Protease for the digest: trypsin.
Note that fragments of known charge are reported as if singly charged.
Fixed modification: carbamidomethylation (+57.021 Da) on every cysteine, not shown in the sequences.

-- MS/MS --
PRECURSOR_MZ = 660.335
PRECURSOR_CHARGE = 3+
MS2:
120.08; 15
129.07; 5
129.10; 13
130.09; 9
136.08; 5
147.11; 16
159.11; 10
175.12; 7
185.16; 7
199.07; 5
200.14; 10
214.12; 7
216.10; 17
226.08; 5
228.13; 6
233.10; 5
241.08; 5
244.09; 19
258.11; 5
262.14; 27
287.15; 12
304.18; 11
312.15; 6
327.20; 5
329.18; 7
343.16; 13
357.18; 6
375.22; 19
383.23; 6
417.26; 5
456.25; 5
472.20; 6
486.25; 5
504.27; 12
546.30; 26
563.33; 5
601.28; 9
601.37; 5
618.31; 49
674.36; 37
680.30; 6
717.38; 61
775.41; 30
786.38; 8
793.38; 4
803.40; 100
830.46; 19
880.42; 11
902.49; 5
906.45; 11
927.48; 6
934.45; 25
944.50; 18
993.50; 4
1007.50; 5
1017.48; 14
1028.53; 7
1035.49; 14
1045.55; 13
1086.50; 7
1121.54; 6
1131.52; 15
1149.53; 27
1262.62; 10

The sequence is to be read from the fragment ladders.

The precursor, m/z 660.335 with charge state 3+, has neutral mass 1977.983 Da.

y ladder as read from the C-terminus, with water plus a proton (19.018) as the base:
y1 147.11: +128.09 = K
y2 262.14: +115.03 = D
y3 375.22: +113.08 = L/I
y4 504.27: +129.05 = E
y5 618.31: +114.04 = N
y6 717.38: +99.07 = V
y7 830.46: +113.08 = L/I
y8 944.50: +114.04 = N
y9 1045.55: +101.05 = T
Last y ion to whole peptide (MH+): 933.44 = an open gap

From a start of one proton (1.007), the b ions read from the N-terminal end:
b2 304.18: +303.17 = maybe F + R; order not shown
b3 417.26: +113.08 = L/I
b4 546.30: +129.04 = E
b5 674.36: +128.06 = Q
b6 803.40: +129.04 = E
b7 934.45: +131.05 = M
b8 1035.49: +101.04 = T
b9 1149.53: +114.04 = N
b10 1262.62: +113.09 = L/I

Sequence with mass gaps: [303.17 Da]LEQEMTNLVNELDK. Mass does not tell L from I, so L stands for either.

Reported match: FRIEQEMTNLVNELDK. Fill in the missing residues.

303.17 Da is FR, whose residues add up to 303.170.
Peptide mass: 1977.983 Da (calculated).

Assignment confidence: very strong
What each peak is: {"147.11": "y(1)", "262.14": "y(2)", "375.22": "y(3)", "504.27": "y(4)", "618.31": "y(5)", "717.38": "y(6)", "830.46": "y(7)", "944.50": "y(8)", "1045.55": "y(9)", "304.18": "b(2)", "417.26": "b(3)", "546.30": "b(4)", "674.36": "b(5)", "803.40": "b(6)", "934.45": "b(7)", "1035.49": "b(8)", "1149.53": "b(9)", "1262.62": "b(10)", "129.10": "y(1)-H2O", "130.09": "y(1)-NH3", "486.25": "y(4)-H2O", "601.28": "y(5)-NH3", "927.48": "y(8)-NH3", "1028.53": "y(9)-NH3", "287.15": "b(2)-NH3", "786.38": "b(6)-NH3", "1017.48": "b(8)-H2O", "1131.52": "b(9)-H2O", "775.41": "a(6)", "906.45": "a(7)", "1007.50": "a(8)", "1121.54": "a(9)", "200.14": "internal NL-CO", "214.12": "internal VN", "216.10": "internal TN", "226.08": "internal NE-H2O", "228.13": "internal NL", "233.10": "internal MT", "244.09": "internal NE", "258.11": "internal EQ", "327.20": "internal NLV", "329.18": "internal TNL", "343.16": "internal VNE", "357.18": "internal NEL", "456.25": "internal LVNE", "472.20": "internal NELD", "120.08": "imm. F"}